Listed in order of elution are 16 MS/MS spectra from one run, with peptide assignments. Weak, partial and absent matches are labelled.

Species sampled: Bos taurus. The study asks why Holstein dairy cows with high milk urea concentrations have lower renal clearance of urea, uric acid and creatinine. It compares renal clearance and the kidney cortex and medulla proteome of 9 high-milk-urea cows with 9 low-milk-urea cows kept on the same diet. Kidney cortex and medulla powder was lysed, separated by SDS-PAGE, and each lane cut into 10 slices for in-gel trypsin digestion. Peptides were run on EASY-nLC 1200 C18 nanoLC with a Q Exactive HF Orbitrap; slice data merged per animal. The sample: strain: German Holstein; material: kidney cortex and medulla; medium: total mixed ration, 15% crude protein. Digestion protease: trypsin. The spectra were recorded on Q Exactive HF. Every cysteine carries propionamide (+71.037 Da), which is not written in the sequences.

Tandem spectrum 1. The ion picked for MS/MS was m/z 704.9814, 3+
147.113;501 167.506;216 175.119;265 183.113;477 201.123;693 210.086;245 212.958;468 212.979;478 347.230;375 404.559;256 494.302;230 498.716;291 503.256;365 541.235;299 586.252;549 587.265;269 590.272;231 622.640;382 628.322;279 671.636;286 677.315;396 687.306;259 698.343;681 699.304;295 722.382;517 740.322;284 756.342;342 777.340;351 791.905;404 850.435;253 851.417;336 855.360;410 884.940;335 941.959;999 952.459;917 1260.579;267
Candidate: GARDEGPGDGTM(ox)TENNFSLK with an M+1 precursor
Reliability: probable, 90%
From protein: Sorting nexin-4 (SNX4, A1A4L0)
Fragment annotation:
m/z 147.113: y1+
m/z 347.230: y3+
m/z 494.302: y4+
m/z 586.252: b6+
m/z 722.382: y6+
m/z 740.322: b8+
m/z 851.417: y7+
m/z 855.360: b9+
m/z 952.459: y8+

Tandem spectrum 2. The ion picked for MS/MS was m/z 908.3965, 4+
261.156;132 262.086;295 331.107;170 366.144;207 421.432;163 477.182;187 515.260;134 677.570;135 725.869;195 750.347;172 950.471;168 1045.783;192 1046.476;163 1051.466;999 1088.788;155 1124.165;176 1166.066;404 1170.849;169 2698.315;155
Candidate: CSSQPSSCCSDPSKPDRDVEGTAQSLTEQMNK with an M+2 precursor
Reliability: uncertain, 60%
Fragment annotation:
m/z 261.156: y2+
m/z 262.086: b2+
m/z 331.107: b3-H2O+
m/z 477.182: b4+
m/z 750.347: y6+
m/z 950.471: y8+
m/z 1051.466: y28+++
m/z 1166.066: y21++

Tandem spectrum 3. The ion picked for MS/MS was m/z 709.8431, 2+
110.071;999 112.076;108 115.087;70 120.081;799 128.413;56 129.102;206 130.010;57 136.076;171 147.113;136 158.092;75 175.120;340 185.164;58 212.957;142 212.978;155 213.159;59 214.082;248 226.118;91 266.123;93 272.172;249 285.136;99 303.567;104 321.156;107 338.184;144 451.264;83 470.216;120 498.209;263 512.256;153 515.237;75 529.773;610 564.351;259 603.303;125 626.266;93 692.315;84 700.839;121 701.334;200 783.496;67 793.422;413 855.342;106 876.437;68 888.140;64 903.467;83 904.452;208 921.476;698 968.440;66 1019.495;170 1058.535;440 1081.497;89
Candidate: (fo)-NAFHQNDLIYR
Reliability: probable, 85%
Fragment annotation:
m/z 110.071: imm(H)
m/z 120.081: imm(F)
m/z 136.076: imm(Y)
m/z 158.092: y1-NH3+
m/z 175.120: y1+
m/z 214.082: b2+
m/z 266.123: internal HQ
m/z 285.136: internal FH
m/z 321.156: y2-NH3+
m/z 338.184: y2+
m/z 451.264: y3+
m/z 470.216: a4+
m/z 498.209: b4+
m/z 529.773: y8++
m/z 564.351: y4+
m/z 603.303: y9++
m/z 626.266: b5+
m/z 700.839: parent-H2O++
m/z 701.334: parent-NH3++
m/z 793.422: y6+
m/z 855.342: b7+
m/z 903.467: y7-H2O+
m/z 904.452: y7-NH3+
m/z 921.476: y7+
m/z 968.440: b8+
m/z 1058.535: y8+
m/z 1081.497: b9+

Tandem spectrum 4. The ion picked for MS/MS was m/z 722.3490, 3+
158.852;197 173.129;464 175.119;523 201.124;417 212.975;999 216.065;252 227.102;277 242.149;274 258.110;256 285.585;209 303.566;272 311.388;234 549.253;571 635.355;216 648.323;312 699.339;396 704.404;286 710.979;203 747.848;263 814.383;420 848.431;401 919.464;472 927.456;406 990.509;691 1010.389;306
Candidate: TVQ(deam)EPQGSM(ox)SIAASLVSEDAK
Reliability: uncertain, 40%
Other contenders: TVQEPQGSM(ox)SIAASLVSEDAK with an M+1 precursor, outside chance, 25%; TVQEPQ(deam)GSM(ox)SIAASLVSEDAK, outside chance, 25%
A deamidated peptide is hard to tell from a heavier isotope of the unmodified one.
From protein: RAB11-binding protein RELCH (RELCH, A0A3Q1M6S1)
Fragment annotation under the best match:
m/z 173.129: a2+
m/z 201.124: b2+
m/z 549.253: y5+
m/z 648.323: y6+
m/z 848.431: y8+
m/z 919.464: y9+
m/z 990.509: y10+

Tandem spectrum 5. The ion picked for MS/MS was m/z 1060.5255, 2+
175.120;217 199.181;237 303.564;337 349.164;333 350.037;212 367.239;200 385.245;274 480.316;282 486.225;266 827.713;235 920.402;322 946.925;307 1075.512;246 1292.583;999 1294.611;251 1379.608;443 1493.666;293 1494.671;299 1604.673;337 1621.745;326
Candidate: IIGTLQNSPQFSEAFHCR with an M+1 precursor
Reliability: secure, 99%
From protein: Neprilysin (MME, E1BPL8)
Fragment annotation:
m/z 175.120: y1+
m/z 199.181: a2+
m/z 349.164: y2+
m/z 367.239: b4-H2O+
m/z 385.245: b4+
m/z 480.316: b5-H2O+
m/z 486.225: y3+
m/z 920.402: y7+
m/z 946.925: y16++
m/z 1292.583: y10+
m/z 1379.608: y11+
m/z 1493.666: y12+
m/z 1494.671: y12+ isotope
m/z 1604.673: y13-NH3+
m/z 1621.745: y13+

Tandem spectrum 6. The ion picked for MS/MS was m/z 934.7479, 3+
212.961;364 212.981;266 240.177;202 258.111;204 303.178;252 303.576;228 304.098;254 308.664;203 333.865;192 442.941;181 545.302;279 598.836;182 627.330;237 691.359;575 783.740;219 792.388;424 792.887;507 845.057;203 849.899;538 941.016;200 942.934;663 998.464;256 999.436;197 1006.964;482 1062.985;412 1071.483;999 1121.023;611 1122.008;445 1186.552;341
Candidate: AADCEVEQWDSDEPIPREDLEQR with an M+1 precursor
Reliability: probable, 90%
From protein: Glyoxylate reductase/hydroxypyruvate reductase (GRHPR, F1MB84)
Fragment annotation:
m/z 258.111: b3+
m/z 303.178: y2+
m/z 304.098: internal CE
m/z 545.302: y4+
m/z 691.359: y11++
m/z 792.388: y13++
m/z 792.887: y13++ isotope
m/z 849.899: y14++
m/z 942.934: y15++
m/z 998.464: y16-NH3++
m/z 1006.964: y16++
m/z 1062.985: y17-NH3++
m/z 1071.483: y17++
m/z 1121.023: y18++

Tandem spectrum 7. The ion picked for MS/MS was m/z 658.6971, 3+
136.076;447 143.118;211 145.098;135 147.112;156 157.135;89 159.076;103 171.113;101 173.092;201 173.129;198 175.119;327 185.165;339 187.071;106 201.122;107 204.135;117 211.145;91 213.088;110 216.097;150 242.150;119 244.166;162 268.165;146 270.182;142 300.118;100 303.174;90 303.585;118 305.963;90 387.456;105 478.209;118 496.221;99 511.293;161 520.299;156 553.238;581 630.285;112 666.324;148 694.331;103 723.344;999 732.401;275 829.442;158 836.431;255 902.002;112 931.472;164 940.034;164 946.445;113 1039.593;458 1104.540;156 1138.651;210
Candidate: TALGRPISSVGVLGLGTM(diox)GR
Reliability: outside chance, 35%
Fragment annotation:
m/z 143.118: internal LG-CO
m/z 145.098: a2+
m/z 159.076: internal GT
m/z 171.113: internal LG
m/z 173.092: b2+
m/z 173.129: internal IS-CO
m/z 175.119: y1+
m/z 201.122: internal IS
m/z 211.145: internal PI
m/z 242.150: internal ALG
m/z 268.165: b3-H2O+
m/z 270.182: internal GVL
m/z 478.209: y4-H2O+
m/z 496.221: y4+
m/z 511.293: b11-H2O++
m/z 520.299: b11++
m/z 553.238: y5+
m/z 666.324: y6+
m/z 723.344: y7+
m/z 836.431: y8+
m/z 1039.593: b11+
m/z 1138.651: b12+

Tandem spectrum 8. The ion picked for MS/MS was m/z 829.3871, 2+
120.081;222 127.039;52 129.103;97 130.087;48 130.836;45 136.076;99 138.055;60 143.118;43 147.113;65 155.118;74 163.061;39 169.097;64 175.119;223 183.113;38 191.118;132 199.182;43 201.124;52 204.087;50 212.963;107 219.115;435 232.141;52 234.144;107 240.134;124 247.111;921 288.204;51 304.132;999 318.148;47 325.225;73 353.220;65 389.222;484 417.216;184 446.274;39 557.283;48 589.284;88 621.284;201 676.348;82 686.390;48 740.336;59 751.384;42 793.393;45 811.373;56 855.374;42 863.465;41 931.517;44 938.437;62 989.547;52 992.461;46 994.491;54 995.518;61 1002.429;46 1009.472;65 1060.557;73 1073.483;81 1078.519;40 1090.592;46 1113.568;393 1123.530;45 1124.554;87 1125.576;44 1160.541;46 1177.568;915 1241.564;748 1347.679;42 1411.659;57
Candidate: M(ox)VGIPAAFDMM(diox)LTGR
Reliability: uncertain, 50%
Other contenders: M(ox)VGIPAAFDM(diox)MLTGR, uncertain, 40%
The fragments leave the site open.
From protein: enoyl-CoA hydratase (HADHA, A0A3Q1NDR1)
Fragment annotation under the best match:
m/z 120.081: imm(F)
m/z 169.097: internal PA
m/z 175.119: y1+
m/z 183.113: b2-CH4SO+
m/z 219.115: a2+
m/z 232.141: y2+
m/z 240.134: b3-CH4SO+
m/z 247.111: b2+
m/z 304.132: b3+
m/z 353.220: b4-CH4SO+
m/z 389.222: a4+
m/z 417.216: b4+
m/z 446.274: y4+
m/z 621.284: y11++
m/z 740.336: y6+
m/z 855.374: y7+
m/z 1002.429: y8+
m/z 1073.483: y9+
m/z 1241.564: y11+
m/z 1411.659: y13+

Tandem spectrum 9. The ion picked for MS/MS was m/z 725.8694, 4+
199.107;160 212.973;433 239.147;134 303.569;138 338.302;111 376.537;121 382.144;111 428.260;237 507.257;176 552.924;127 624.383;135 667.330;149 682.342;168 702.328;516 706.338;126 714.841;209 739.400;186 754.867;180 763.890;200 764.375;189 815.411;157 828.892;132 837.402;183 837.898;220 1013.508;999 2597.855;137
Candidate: RVATPVDWKN(deam)GDSVM(ox)VLPTIPEEEAK with an M+2 precursor
Reliability: probable, 90%
From protein: Peroxiredoxin-6 (PRDX6, O77834)
Fragment annotation:
m/z 199.107: internal TP
m/z 239.147: b2-NH3+
m/z 428.260: b4+
m/z 507.257: y9++
m/z 624.383: b6+
m/z 667.330: internal PTIPEE
m/z 702.328: y6+
m/z 739.400: b7+
m/z 754.867: b14-H2O++
m/z 763.890: b14++
m/z 815.411: y7+
m/z 828.892: b15-NH3++
m/z 837.402: b15++
m/z 837.898: b15++ isotope
m/z 1013.508: y9+

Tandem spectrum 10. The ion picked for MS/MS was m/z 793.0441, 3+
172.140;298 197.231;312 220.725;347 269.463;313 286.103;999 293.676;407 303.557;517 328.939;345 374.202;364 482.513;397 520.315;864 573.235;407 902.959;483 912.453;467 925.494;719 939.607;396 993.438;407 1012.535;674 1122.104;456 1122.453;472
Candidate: (fo)-EQWTKYEEDKSYLEPYLK
Reliability: outside chance, 35%
Fragment annotation:
m/z 286.103: b2+
m/z 520.315: y4+
m/z 573.235: b4+
m/z 902.959: y14++
m/z 925.494: y7+
m/z 993.438: b7+
m/z 1012.535: y8+
m/z 1122.453: b8+

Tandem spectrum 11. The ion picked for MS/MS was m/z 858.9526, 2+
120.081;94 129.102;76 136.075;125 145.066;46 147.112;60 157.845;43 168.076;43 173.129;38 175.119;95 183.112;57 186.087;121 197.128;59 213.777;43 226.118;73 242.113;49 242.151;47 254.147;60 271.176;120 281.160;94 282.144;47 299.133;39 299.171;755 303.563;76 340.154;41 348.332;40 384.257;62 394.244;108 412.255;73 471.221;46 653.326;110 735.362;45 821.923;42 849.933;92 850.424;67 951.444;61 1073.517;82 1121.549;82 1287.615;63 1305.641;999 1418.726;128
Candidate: QGIIPSGLTENELW(kyn)R
Reliability: outside chance, 35%
Fragment annotation:
m/z 168.076: b2-H2O+
m/z 175.119: y1+
m/z 186.087: b2+
m/z 242.113: internal PSG
m/z 271.176: a3+
m/z 281.160: b3-H2O+
m/z 282.144: b3-NH3+
m/z 299.171: b3+
m/z 384.257: a4+
m/z 394.244: b4-H2O+
m/z 412.255: b4+
m/z 653.326: y11++
m/z 951.444: y7+
m/z 1121.549: y9+
m/z 1305.641: y11+
m/z 1418.726: y12+

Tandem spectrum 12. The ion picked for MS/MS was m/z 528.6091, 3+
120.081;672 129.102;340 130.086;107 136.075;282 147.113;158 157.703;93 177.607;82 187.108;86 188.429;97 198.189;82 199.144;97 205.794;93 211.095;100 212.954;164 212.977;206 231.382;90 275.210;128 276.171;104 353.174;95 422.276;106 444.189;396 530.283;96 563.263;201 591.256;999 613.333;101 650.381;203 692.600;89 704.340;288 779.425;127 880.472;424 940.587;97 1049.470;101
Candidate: M(ox)LS(-h2o)NFLTEDLFKK
Reliability: probable, 85%
Fragment annotation:
m/z 120.081: imm(F)
m/z 129.102: y1-H2O+
m/z 130.086: y1-NH3+
m/z 147.113: y1+
m/z 275.210: y2+
m/z 276.171: internal FK
m/z 422.276: y3+
m/z 444.189: b4+
m/z 563.263: a5+
m/z 591.256: b5+
m/z 650.381: y5+
m/z 704.340: b6+
m/z 779.425: y6+
m/z 880.472: y7+
m/z 1049.470: b9+

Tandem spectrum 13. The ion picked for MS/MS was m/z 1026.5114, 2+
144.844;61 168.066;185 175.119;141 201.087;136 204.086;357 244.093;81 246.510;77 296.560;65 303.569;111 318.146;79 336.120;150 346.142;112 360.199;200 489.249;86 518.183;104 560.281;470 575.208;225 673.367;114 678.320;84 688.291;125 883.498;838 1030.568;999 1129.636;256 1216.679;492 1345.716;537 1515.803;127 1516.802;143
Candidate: EAYGDGLESVFPLIAEGQR with an M+1 precursor
Reliability: secure, 99%
Fragment annotation:
m/z 175.119: y1+
m/z 201.087: b2+
m/z 336.120: internal YGD
m/z 346.142: b3-H2O+
m/z 360.199: y3+
m/z 489.249: y4+
m/z 518.183: b5-H2O+
m/z 560.281: y5+
m/z 575.208: b6-H2O+
m/z 673.367: y6+
m/z 688.291: b7-H2O+
m/z 883.498: y8+
m/z 1030.568: y9+
m/z 1129.636: y10+
m/z 1216.679: y11+
m/z 1345.716: y12+
m/z 1515.803: y14+
m/z 1516.802: y14+ isotope

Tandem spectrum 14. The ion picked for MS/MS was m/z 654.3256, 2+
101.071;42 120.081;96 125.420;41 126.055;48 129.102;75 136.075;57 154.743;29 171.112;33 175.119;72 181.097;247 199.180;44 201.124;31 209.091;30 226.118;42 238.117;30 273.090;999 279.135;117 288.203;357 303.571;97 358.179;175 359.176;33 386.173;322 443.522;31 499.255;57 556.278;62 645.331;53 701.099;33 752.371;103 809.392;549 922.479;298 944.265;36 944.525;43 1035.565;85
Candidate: (fo)-PM(ox)ILGYWDIR
Reliability: probable, 85%
Fragment annotation:
m/z 126.055: b1+
m/z 136.075: imm(Y)
m/z 171.112: internal LG
m/z 175.119: y1+
m/z 209.091: b2-CH4SO+
m/z 273.090: b2+
m/z 288.203: y2+
m/z 358.179: a3+
m/z 386.173: b3+
m/z 499.255: b4+
m/z 556.278: b5+
m/z 752.371: y5+
m/z 809.392: y6+
m/z 922.479: y7+
m/z 1035.565: y8+

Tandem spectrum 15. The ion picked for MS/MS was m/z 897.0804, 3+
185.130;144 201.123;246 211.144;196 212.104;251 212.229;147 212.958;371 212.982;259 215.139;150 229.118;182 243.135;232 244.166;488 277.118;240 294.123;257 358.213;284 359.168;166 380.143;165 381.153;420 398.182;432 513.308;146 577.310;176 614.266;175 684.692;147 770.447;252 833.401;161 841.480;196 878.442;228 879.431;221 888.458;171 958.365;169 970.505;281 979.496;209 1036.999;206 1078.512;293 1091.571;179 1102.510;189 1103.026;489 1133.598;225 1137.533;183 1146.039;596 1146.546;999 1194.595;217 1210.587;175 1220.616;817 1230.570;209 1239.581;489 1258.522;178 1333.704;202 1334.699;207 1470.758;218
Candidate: NPWSMDEN(deam)LMHISYEAGILENPK
Reliability: uncertain, 40%
Other contenders: NPWSMDENLMHISYEAGILENPK with an M+1 precursor, outside chance, 20%
A deamidated peptide is hard to tell from a heavier isotope of the unmodified one.
Fragment annotation under the best match:
m/z 201.123: internal IS
m/z 212.104: b2+
m/z 215.139: internal LE-CO
m/z 229.118: internal N(deam)L
m/z 243.135: internal LE
m/z 244.166: y2+
m/z 358.213: y3+
m/z 381.153: b3-NH3+
m/z 398.182: b3+
m/z 770.447: y7+
m/z 841.480: y8+
m/z 970.505: y9+
m/z 1103.026: y19++
m/z 1133.598: y10+
m/z 1137.533: y20-H2O++
m/z 1146.546: y20++
m/z 1220.616: y11+
m/z 1230.570: y21-H2O++
m/z 1239.581: y21++
m/z 1333.704: y12+
m/z 1334.699: y12+ isotope
m/z 1470.758: y13+

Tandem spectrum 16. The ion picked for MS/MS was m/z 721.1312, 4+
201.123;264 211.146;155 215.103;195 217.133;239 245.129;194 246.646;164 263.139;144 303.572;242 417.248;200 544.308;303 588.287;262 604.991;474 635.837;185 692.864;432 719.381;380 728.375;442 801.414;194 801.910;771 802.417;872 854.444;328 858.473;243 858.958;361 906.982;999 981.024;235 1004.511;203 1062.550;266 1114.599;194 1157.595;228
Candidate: DVPFSIVYFPLFANLNELGRPASGEK with an M+1 precursor
Reliability: probable, 90%
From protein: Mitochondrial glutamate carrier 1 (SLC25A22, Q08DK4)
Fragment annotation:
m/z 201.123: internal SI
m/z 211.146: internal PL
m/z 215.103: b2+
m/z 217.133: internal PF-CO
m/z 245.129: internal PF
m/z 263.139: internal VY
m/z 544.308: internal PFSIV
m/z 604.991: y17+++
m/z 635.837: y12++
m/z 692.864: y13++
m/z 719.381: y14-H2O++
m/z 728.375: y14++
m/z 801.414: y8+
m/z 801.910: y15++
m/z 802.417: y15++ isotope
m/z 858.473: y16++
m/z 906.982: y17++
m/z 1157.595: y11+